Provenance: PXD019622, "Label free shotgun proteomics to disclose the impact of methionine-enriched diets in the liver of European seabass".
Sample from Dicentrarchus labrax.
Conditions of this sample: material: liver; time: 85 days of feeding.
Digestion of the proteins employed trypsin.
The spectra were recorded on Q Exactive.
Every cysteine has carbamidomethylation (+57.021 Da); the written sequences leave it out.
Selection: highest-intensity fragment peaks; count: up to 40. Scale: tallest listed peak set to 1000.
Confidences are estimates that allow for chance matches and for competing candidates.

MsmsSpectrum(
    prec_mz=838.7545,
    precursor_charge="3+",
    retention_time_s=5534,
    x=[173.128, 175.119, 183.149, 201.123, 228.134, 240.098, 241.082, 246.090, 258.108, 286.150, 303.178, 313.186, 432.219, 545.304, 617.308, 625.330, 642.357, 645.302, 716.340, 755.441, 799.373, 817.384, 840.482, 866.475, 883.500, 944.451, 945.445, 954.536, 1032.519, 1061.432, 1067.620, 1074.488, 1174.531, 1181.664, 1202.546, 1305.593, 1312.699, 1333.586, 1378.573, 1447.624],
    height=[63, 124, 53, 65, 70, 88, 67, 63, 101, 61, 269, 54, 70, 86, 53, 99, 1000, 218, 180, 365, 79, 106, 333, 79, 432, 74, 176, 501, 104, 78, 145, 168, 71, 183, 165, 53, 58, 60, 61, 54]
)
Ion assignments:
y1 175.12
y2 303.18
y3 432.22
y4 545.30
y5 642.36
y6 755.44
y7 883.50
y8 954.54
y9 1067.62
y10 1181.66
y11 1312.70
b2 286.15
b5 645.30
b6 716.34
b7 817.38
b8 945.45
b9 1074.49
b10 1202.55
b11 1333.59
b12 1447.62
y5-NH3 625.33
y7-NH3 866.48
b7-H2O 799.37
a5 617.31
a11 1305.59
internal-NL 228.13
internal-QE-H2O 240.10
internal-MN 246.09
internal-QE 258.11
internal-LAQ 313.19
Best match: EREMVATQEQMNLAQLPLEQR, near certain
Modifications: none
Monoisotopic mass: 2513.2366 Da
Precursor mass error: +2.0 ppm
Explained intensity: 84%
Bonds covered: 17 of 20
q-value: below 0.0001
Source protein: NADH dehydrogenase [ubiquinone] 1 beta subcomplex subunit 7 (ndufb7, A0A8C4HX41)
Species: Dicentrarchus labrax
Residues whose order the peaks leave open: E1-R2, E3-V5